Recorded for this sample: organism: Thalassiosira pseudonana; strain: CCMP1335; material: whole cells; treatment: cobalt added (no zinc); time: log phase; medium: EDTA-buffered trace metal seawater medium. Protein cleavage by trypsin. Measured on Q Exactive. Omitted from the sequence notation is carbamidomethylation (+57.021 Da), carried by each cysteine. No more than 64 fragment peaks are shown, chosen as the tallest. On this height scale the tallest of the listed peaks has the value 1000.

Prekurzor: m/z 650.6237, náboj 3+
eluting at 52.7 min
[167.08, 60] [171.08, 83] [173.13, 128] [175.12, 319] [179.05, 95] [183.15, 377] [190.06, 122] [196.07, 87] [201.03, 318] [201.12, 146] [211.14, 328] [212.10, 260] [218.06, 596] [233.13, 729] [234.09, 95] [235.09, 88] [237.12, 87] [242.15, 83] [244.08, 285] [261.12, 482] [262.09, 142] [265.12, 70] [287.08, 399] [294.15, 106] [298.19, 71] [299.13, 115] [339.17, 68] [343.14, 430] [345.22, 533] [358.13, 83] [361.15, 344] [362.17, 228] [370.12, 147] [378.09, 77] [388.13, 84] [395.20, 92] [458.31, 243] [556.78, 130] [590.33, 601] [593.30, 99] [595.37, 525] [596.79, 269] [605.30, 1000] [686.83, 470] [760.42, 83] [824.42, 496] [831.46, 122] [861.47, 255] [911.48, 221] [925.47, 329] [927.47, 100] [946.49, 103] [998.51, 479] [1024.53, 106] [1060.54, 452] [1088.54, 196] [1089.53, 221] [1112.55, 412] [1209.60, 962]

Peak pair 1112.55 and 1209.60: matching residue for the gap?
A gap of 97.05 fits proline (P), residue mass 97.05.

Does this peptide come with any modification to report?
Nope.

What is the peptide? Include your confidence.
GCCTVYPNSSNDHIGIR, very high

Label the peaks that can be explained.
175.12 is y1; 345.22 is y3; 458.31 is y4; 595.37 is y5; 298.19 is y5++; 911.48 is y8; 998.51 is y9; 1112.55 is y10; 556.78 is y10++; 1209.60 is y11; 605.30 is y11++; 686.83 is y12++; 218.06 is b2; 378.09 is b3; 596.79 is y11-NH3++; 190.06 is a2; 173.13 is int. TV-CO; 201.12 is int. TV; 212.10 is int. PN; 233.13 is int. YP-CO; 234.09 is int. CT-CO; 244.08 is int. CT-H2O; 261.12 is int. YP; 262.09 is int. CT; 299.13 is int. PNS; 343.14 is int. CTV-H2O; 361.15 is int. CTV